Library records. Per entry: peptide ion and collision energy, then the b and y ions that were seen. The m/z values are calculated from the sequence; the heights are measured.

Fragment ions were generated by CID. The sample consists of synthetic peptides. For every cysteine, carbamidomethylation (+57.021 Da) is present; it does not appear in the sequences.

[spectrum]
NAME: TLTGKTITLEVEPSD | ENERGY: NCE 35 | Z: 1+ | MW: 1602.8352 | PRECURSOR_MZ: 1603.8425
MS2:
501.3031,0.069 "b5"
602.3508,0.103 "b6"
715.4349,0.172 "b7"
816.4825,0.103 "b8"
929.5666,0.207 "b9"
1058.6093,0.172 "b10"
1103.5466,0.069 "y10"
1157.6776,0.276 "b11"
1286.7202,1.000 "b12"
1288.6631,0.276 "y12"
1389.7108,0.034 "y13"
1470.8051,0.069 "b14"

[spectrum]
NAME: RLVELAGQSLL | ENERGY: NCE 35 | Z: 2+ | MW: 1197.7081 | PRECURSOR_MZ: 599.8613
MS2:
245.1860,0.075 "y2"
270.1924,0.025 "b2"
332.2180,0.125 "y3"
341.7159,0.050 "b6^2"
369.2609,0.150 "b3"
370.2267,0.100 "b7^2"
434.2560,0.125 "b8^2"
460.2766,0.075 "y4"
477.7720,0.500 "b9^2"
498.3035,0.175 "b4"
517.2980,0.325 "y5"
534.3140,1.000 "b10^2"
588.3351,0.275 "y6"
611.3875,0.275 "b5"
682.4246,0.475 "b6"
701.4192,0.125 "y7"
739.4461,0.100 "b7"
830.4618,0.100 "y8"
867.5047,0.375 "b8"
929.5302,0.025 "y9"
954.5367,0.325 "b9"
1067.6207,0.075 "b10"

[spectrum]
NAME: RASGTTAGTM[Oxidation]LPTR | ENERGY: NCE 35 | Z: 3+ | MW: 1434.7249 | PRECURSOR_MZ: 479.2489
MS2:
323.1694,0.010 "b7^2"
351.6801,0.010 "b8^2"
373.2194,0.060 "y3"
396.2076,0.020 "y7^2"
402.2039,0.020 "b9^2"
431.7262,0.010 "y8^2"
473.2467,1.000 "b5"
486.3035,0.030 "y4"
532.2637,0.030 "b11^2"
532.7739,0.030 "y10^2"
574.2944,0.030 "b6"
633.3389,0.020 "y5"
645.3315,0.030 "b7"
791.4080,0.020 "y7"

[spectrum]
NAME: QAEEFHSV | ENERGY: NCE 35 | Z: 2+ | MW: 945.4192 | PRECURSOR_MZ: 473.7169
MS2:
200.1030,0.060 "b2"
205.1183,0.080 "y2"
309.6477,0.010 "y5^2"
329.1456,0.030 "b3"
342.1772,0.440 "y3"
371.6614,0.030 "b6^2"
374.1690,0.160 "y6^2"
409.6876,0.020 "y7^2"
415.1774,0.130 "b7^2"
458.1881,0.030 "b4"
489.2456,1.000 "y4"
618.2882,0.650 "y5"
742.3155,0.050 "b6"
747.3308,0.190 "y6"
818.3679,0.020 "y7"
829.3475,0.010 "b7"

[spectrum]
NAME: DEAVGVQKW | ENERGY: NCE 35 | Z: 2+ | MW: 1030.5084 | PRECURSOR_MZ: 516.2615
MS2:
205.0972,0.210 "y1"
245.0768,0.270 "b2"
316.1139,0.520 "b3"
333.1921,0.170 "y2"
394.2267,0.030 "y7^2"
414.2165,0.050 "b8^2"
415.1823,0.460 "b4"
458.7480,0.010 "y8^2"
461.2507,0.240 "y3"
472.2038,0.060 "b5"
560.3191,0.090 "y4"
571.2722,0.230 "b6"
617.3406,1.000 "y5"
699.3308,0.160 "b7"
716.4090,0.270 "y6"
787.4461,0.250 "y7"
827.4258,0.410 "b8"

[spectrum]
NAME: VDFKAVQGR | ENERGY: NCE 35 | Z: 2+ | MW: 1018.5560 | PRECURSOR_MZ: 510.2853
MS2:
175.1190,0.050 "y1"
215.1026,0.030 "b2"
232.1404,0.040 "y2"
329.7034,0.110 "y6^2"
330.6894,0.010 "b6^2"
360.1990,0.080 "y3"
362.1711,0.040 "b3"
394.7187,0.030 "b7^2"
403.2376,1.000 "y7^2"
459.2674,0.180 "y4"
460.7511,0.140 "y8^2"
490.2660,0.070 "b4"
530.3045,0.470 "y5"
561.3031,0.060 "b5"
658.3995,0.090 "y6"
660.3715,0.030 "b6"
788.4301,0.010 "b7"
805.4679,0.040 "y7"
845.4516,0.030 "b8"

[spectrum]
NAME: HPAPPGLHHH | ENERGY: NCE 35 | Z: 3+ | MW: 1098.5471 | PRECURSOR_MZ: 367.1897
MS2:
156.0768,0.180 "y1"
215.6009,0.060 "y3^2"
235.1190,0.070 "b2"
272.1429,0.030 "y4^2"
293.1357,0.030 "y2"
306.1561,0.030 "b3"
335.6872,0.020 "b7^2"
349.1801,0.040 "y6^2"
397.7065,0.650 "y7^2"
403.2088,0.050 "b4"
404.2166,0.070 "b8^2"
430.1946,0.090 "y3"
433.2250,0.110 "y8^2"
472.7461,0.520 "b9^2"
481.7514,1.000 "y9^2"
543.2786,0.010 "y4"
557.2831,0.060 "b6"
600.3001,0.040 "y5"
670.3671,0.040 "b7"
697.3528,0.040 "y6"
794.4056,0.050 "y7"
807.4260,0.060 "b8"

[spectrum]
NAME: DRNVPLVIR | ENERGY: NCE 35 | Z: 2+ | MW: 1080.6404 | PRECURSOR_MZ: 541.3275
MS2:
175.1190,0.030 "y1"
272.1353,0.020 "b2"
483.8140,1.000 "y8^2"
485.2467,0.020 "b4"
597.4083,0.110 "y5"
695.3835,0.030 "b6"
696.4767,0.040 "y6"
794.4519,0.070 "b7"
810.5196,0.070 "y7"
907.5359,0.060 "b8"

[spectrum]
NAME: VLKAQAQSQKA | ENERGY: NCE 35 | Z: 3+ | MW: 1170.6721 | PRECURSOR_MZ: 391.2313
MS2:
213.1598,0.160 "b2"
218.1499,0.010 "y2"
281.1532,0.020 "y5^2"
306.1974,0.030 "b6^2"
316.6718,0.020 "y6^2"
346.2085,0.020 "y3"
370.2267,0.110 "b7^2"
380.7010,0.030 "y7^2"
416.2196,0.020 "y8^2"
433.2405,0.200 "y4"
477.7720,0.010 "b9^2"
480.2671,1.000 "y9^2"
540.3504,0.020 "b5"
541.8195,0.030 "b10^2"
561.2991,0.040 "y5"
611.3875,0.030 "b6"
632.3362,0.010 "y6"